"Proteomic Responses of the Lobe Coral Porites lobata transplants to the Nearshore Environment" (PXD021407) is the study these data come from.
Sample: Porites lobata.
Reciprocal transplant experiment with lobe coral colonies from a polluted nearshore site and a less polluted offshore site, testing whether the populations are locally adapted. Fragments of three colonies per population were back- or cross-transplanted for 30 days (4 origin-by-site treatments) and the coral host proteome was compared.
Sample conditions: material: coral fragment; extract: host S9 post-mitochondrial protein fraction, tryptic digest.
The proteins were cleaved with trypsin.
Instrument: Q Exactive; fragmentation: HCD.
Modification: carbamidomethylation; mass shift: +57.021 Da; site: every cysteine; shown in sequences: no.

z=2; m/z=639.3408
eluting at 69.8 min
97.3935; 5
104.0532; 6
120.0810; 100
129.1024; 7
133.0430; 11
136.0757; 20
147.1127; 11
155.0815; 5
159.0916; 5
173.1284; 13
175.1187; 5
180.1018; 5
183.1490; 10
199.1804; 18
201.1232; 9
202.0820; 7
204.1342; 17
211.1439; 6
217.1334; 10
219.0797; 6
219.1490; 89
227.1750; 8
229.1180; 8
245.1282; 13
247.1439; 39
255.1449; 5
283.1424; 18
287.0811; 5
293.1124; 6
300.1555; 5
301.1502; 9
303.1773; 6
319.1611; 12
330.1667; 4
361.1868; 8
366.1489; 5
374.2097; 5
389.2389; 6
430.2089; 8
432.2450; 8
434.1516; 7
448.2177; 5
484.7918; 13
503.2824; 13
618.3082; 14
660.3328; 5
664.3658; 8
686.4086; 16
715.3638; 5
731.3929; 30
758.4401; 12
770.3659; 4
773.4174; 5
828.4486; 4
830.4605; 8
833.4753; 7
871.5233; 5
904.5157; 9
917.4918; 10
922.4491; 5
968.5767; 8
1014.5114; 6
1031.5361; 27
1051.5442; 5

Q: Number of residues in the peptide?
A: It has 12 residues.

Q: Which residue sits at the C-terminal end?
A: Lysine (K).

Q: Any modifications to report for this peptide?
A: Yes. Modification(s): deamidation on N10.

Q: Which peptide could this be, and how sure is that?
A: FVNSVLDALN(+0.98)GK
Confidence in the match: 99%

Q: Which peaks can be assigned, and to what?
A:
m/z 147.1127: y1 +K
m/z 204.1342: y2 +G
m/z 319.1611: y3 +N(+0.98)
m/z 432.2450: y4 +L
m/z 503.2824: y5 +A
m/z 618.3082: y6 +D
m/z 731.3929: y7 +L
m/z 830.4605: y8 +V
m/z 917.4918: y9 +S
m/z 1031.5361: y10 +N
m/z 247.1439: b2 +FV
m/z 361.1868: b3 +N
m/z 448.2177: b4 +S
m/z 129.1024: y1-H2O
m/z 301.1502: y3-H2O
m/z 1014.5114: y10-NH3
m/z 430.2089: b4-H2O
m/z 219.1490: a2
m/z 201.1232: internal-LD-CO
m/z 202.0820: internal-NS
m/z 229.1180: internal-LD
m/z 300.1555: internal-LDA
m/z 120.0810: imm(F)